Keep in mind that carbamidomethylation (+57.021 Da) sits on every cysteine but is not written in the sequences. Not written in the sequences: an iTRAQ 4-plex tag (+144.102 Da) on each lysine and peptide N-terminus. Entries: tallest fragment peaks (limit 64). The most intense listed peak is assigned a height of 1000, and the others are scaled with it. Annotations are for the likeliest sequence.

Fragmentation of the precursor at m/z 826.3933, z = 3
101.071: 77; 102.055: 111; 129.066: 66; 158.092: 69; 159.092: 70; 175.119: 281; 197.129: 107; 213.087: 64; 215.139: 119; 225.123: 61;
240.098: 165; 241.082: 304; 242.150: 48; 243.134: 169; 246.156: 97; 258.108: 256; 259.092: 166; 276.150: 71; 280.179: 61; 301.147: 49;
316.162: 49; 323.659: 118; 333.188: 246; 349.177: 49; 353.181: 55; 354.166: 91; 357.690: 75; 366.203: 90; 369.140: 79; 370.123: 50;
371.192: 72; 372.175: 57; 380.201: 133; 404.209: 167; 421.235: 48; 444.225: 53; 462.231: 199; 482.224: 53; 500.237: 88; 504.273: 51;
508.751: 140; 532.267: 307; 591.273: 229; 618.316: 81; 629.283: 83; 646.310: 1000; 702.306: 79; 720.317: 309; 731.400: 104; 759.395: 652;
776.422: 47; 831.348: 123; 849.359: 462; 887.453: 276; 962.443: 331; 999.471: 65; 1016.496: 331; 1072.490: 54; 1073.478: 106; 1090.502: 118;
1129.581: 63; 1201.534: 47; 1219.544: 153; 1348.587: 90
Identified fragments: 175.119 = y1, 246.156 = y2, 333.188 = y3, 462.231 = y4, 591.273 = y5, 720.317 = y6, 849.359 = y7, 962.443 = y8, 1090.502 = y9, 1219.544 = y10, 1348.587 = y11, 276.150 = b1, 404.209 = b2, 532.267 = b3, 646.310 = b4, 759.395 = b5, 887.453 = b6, 1016.496 = b7, 1129.581 = b8, 158.092 = y1-NH3, 316.162 = y3-NH3, 444.225 = y4-H2O, 702.306 = y6-H2O, 831.348 = y7-H2O, 1072.490 = y9-H2O, 1073.478 = y9-NH3, 1201.534 = y10-H2O, 629.283 = b4-NH3, 999.471 = b7-NH3, 504.273 = a3, 618.316 = a4, 731.400 = a5, 215.139 = int(EL-CO), 225.123 = int(EL-H2O), 240.098 = int(QE-H2O), 241.082 = int(EE-H2O), 242.150 = int(IQ), 243.134 = int(EL), 258.108 = int(QE), 259.092 = int(EE), 353.181 = int(IQE-H2O), 354.166 = int(ELE-H2O), 371.192 = int(IQE), 372.175 = int(ELE), 500.237 = int(QELE), 101.071 = imm(Q), 102.055 = imm(E)
Top hit: MQQNIQELEEQLEEEESAR (prob. 99%)
Modified residues: only the fixed ones | Precursor mass error: +2.9 ppm | Matched intensity: 86% | Cleavages seen: 18 of 18 | Taxon: Mus musculus | Neutral mass: 2476.158 Da

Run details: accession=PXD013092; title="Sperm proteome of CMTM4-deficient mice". Sampled organism(s): Mus musculus. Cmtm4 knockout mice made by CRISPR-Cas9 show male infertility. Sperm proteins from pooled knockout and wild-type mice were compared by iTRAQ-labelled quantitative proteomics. Sample conditions: material: sperm; itraq mix: Cmtm4 knockout and wild type. Enzyme used for proteolysis: trypsin. Mass spectrometer: Q Exactive.